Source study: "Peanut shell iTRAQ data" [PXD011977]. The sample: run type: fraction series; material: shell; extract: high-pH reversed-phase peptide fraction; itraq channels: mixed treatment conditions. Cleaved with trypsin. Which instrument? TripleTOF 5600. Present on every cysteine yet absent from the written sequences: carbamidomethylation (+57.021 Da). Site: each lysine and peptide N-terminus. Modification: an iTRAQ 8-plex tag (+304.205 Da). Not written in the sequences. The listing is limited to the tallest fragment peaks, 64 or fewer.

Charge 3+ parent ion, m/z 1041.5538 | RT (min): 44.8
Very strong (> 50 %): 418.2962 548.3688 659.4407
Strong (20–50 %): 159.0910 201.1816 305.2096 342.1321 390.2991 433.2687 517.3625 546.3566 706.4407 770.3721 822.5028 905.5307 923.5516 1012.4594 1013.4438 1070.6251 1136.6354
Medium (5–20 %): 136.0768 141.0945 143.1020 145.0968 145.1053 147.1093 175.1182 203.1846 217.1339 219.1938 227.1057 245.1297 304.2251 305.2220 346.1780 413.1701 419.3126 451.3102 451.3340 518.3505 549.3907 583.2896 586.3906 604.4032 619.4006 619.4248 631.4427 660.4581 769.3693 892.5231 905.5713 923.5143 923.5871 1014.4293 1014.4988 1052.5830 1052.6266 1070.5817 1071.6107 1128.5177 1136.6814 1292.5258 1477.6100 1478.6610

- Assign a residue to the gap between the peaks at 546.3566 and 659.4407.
  The residue mass of leucine or isoleucine (L/I) is 113.0841, which matches the gap of 113.0841.

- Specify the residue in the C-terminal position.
  Lysine [K].

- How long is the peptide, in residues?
  The peptide has 23 residues.

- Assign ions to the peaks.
  136.08 imm Y, 159.09 imm W, 217.13 int(FP-CO), 245.13 int(FP), 342.13 int(PED), 346.18 int(TFP), 413.17 int(PEDA), 433.27 b1, 451.31 y1, 518.35 a2, 546.36 b2, 548.37 y2, 619.40 y3, 631.44 a3, 659.44 b3, 706.44 y4, 822.50 b4, 892.52 y5, 905.53 b5-H2O, 923.55 b5, 1052.63 b6-H2O, 1070.63 b6, 1136.64 y7

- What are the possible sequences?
  QLIYTFPEDASTSTGAPFWSAPK
Confidence: near certain, 99%
Not ruled out: -

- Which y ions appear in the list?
  y1, y2, y3, y4, y5 and y7.

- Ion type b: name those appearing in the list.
  b1, b2, b3, b4, b5 and b6.

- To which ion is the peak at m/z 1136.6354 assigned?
  m/z 1136.6354 is identified as y7, representing the last 7 residues (PFWSAPK), charge 1+.

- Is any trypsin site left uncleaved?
  Missed sites: 0.